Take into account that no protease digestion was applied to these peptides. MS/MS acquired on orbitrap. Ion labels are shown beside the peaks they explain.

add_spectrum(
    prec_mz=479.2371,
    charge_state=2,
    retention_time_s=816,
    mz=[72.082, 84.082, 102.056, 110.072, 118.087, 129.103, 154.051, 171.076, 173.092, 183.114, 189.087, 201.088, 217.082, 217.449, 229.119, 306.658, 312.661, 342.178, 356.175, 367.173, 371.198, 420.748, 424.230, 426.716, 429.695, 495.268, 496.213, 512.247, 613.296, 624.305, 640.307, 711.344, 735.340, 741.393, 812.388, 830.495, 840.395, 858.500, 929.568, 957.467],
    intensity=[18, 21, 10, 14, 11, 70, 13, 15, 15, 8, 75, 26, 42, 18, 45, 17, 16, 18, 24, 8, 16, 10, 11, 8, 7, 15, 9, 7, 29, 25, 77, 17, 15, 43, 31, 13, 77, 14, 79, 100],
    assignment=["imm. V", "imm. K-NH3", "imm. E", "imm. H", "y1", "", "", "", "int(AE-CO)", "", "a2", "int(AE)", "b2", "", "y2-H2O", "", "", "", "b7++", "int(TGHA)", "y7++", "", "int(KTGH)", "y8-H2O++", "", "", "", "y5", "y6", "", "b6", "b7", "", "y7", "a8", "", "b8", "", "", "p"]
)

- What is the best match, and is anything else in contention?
  SEKTGHAEV (99%)